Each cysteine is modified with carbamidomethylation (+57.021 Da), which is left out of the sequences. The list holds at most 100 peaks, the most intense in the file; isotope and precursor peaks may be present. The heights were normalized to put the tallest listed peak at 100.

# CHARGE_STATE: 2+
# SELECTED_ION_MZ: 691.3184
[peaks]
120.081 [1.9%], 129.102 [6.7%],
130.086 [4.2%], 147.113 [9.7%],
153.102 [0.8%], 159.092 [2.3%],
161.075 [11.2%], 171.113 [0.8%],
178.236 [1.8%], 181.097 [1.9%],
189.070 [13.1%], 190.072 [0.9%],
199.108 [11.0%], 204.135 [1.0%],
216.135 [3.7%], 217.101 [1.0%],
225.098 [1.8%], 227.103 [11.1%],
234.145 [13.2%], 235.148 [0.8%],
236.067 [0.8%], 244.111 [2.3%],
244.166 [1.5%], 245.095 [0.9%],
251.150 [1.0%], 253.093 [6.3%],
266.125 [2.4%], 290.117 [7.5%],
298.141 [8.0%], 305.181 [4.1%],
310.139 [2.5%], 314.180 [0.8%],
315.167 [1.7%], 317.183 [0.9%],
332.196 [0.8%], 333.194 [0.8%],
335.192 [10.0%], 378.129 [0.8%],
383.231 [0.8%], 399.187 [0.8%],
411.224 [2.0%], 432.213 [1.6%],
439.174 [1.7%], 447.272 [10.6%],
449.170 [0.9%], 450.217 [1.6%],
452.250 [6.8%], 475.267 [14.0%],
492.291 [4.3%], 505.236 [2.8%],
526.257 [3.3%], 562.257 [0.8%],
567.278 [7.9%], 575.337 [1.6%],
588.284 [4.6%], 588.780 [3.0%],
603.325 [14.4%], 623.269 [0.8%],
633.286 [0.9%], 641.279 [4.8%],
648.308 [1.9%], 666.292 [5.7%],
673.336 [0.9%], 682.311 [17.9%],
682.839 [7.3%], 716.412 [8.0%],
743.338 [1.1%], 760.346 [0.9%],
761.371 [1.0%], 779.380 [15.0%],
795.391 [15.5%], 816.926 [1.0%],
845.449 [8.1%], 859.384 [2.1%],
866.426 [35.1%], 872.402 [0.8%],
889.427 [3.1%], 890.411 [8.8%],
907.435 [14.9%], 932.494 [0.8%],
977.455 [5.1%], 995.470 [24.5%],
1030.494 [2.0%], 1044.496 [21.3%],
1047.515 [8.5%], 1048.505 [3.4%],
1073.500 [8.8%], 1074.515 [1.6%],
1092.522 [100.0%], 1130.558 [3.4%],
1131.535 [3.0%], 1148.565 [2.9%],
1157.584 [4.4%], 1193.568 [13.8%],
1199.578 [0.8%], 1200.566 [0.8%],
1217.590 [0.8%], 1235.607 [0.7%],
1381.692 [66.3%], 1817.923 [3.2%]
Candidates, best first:
- GMTPEALDDFASK (prob. 99%)
Modified residues: none
Mass error: -0.6 ppm
Share of listed intensity explained: 53%
Cleavages seen: 11 of 12
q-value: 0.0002
From protein: Insulin-degrading enzyme (LOC113505516, A0A7E5WU41)
Taxon: Trichoplusia ni
Measured neutral mass: 1380.622 Da
Order not shown by the fragments: G1-M2
Identified fragments:
120.081 imm(F)
129.102 y1-H2O
130.086 y1-NH3
147.113 y1
161.075 a2
171.113 int(TP-CO)
181.097 int(TP-H2O)
189.070 b2
190.072 b2 13C
199.108 int(TP)
216.135 y2-H2O
227.103 int(PE)
234.145 y2
235.148 y2 13C
290.117 b3
298.141 int(PEA)
305.181 y3
378.129 int(DDF)
399.187 int(TPEA)
411.224 int(PEAL)
449.170 int(DDFA)
452.250 y4
567.278 y5
588.284 y11-H2O²⁺
641.279 int(PEALDD)
682.311 y6
795.391 y7
866.426 y8
977.455 y9-H2O
995.470 y9
1092.522 y10
1193.568 y11

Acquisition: The study's record names Spodoptera frugiperda and Trichoplusia ni. Sample details: strain: High Five; material: cells; extract: tryptic peptides, high pH reversed-phase prefractionated; method: MaxQuant Andromeda peak list, HCD FTMS. Proteins were subjected to digestion with trypsin. Charge deconvolution was applied to those fragments whose charge was readable.